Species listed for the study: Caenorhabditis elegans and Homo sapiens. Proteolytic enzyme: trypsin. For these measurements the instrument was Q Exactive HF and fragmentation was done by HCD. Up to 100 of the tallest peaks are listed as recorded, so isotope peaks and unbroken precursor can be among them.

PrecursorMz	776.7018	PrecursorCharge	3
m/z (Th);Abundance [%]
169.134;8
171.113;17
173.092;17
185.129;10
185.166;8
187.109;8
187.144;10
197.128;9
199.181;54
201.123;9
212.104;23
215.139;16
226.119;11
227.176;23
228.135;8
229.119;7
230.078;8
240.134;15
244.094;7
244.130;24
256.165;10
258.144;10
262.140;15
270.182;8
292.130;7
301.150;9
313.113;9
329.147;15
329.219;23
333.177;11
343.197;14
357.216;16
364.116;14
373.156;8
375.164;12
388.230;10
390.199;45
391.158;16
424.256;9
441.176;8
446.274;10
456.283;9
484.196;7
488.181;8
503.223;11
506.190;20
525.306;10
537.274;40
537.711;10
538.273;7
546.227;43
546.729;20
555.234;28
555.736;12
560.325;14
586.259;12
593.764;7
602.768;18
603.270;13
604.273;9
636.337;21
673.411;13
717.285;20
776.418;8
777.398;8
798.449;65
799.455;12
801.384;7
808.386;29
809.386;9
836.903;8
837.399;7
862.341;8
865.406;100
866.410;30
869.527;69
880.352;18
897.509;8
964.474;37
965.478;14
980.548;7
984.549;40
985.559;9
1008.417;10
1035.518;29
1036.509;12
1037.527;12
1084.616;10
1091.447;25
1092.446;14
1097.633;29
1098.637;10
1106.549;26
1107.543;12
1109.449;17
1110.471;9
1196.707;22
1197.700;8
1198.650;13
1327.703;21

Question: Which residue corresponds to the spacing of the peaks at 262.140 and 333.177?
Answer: They sit 71.037 apart, and that matches alanine (A) (residue mass 71.037).

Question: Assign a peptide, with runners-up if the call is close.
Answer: AATM(+15.99)DPNYQTLAAVGGDVFGADK (prob. 0.99)

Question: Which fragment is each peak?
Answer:
b3-H2O 226.119
internal-AVG 228.135
internal-GGD 230.078
internal-GAD 244.094
b3 244.130
internal-LAA 256.165
y2 262.140
internal-VGGD 329.147
y3 333.177
internal-QTL 343.197
internal-TLAA 357.216
internal-TM(+15.99)D 364.116
b4-H2O 373.156
internal-PNY 375.164
y4 390.199
b5-H2O 488.181
internal-PNYQ 503.223
b5 506.190
internal-PNYQT 604.273
y6 636.337
b7 717.285
y8 808.386
y8 M+1 809.386
b8-H2O 862.341
y9 865.406
y9 M+1 866.410
b8 880.352
y10 964.474
y10 M+1 965.478
b9 1008.417
y11 1035.518
b10-H2O 1091.447
b10-H2O M+1 1092.446
y12 1106.549
y12 M+1 1107.543
b10 1109.449
Probably co-isolated: IIENSQPVLNWLK, 2+, precursor 777.44. Ions: b2 227.176, y3 446.274, y7 869.527, y9 1084.616, y11 1327.703